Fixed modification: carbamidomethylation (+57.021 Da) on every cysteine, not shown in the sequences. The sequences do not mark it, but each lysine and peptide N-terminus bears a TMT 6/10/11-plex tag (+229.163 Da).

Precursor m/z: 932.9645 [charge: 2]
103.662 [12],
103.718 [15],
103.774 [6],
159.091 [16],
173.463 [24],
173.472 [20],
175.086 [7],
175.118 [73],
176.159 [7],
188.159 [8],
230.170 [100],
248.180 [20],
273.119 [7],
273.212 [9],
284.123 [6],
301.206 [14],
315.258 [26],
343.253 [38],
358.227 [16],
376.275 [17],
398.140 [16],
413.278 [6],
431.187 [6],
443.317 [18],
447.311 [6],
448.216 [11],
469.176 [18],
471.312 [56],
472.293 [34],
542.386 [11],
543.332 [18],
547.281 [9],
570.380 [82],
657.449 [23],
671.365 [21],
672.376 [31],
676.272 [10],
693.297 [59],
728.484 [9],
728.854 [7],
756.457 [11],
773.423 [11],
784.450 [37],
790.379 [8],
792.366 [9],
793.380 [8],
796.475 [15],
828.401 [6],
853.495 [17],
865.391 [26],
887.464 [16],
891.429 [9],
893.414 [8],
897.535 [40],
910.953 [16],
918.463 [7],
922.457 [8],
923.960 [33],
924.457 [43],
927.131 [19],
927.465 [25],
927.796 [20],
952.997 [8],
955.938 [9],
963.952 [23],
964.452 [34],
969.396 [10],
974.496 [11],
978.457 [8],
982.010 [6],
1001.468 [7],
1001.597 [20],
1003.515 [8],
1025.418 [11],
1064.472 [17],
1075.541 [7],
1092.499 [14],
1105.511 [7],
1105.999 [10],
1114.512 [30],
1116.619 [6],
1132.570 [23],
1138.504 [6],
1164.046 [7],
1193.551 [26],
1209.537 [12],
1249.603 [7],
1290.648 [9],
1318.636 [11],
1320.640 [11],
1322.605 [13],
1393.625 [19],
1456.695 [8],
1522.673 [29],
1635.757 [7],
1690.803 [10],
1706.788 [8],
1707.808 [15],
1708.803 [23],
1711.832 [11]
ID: IEAETNSTGWVSADR (very strong)
PTMs: only the fixed ones; Calculated mass: 1863.9166 Da; Error: -1.1 ppm; Matched intensity: 38%; Organism: Chaetomium thermophilum; Observed mass: 1863.914 Da; Order not fixed by the main ion series: S12-D14
Peak assignments: y1 = 175.118; y4 = 448.216; y5 = 547.281; y7 = 790.379; y8 = 891.429; y9 = 978.457; y10 = 1092.499; y11 = 1193.551; y12 = 1322.605; y13 = 1393.625; y14 = 1522.673; b1 = 343.253; b2 = 472.293; b3 = 543.332; b4 = 672.376; b5 = 773.423; b6 = 887.464; b7 = 974.496; b8 = 1075.541; b9 = 1132.570; b10 = 1318.636; b14 = 1690.803; y2-NH3 = 273.119; y4-NH3 = 431.187; a1 = 315.258; a10 = 1290.648; prec-H2O^2+ = 923.960; prec-NH3^2+ = 924.457; imm(W) = 159.091; whole tag = 230.170

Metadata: The material is from Thermochaetoides thermophila. The sample was digested using trypsin. Peptides were fragmented with HCD and the spectra were recorded on Q Exactive Plus.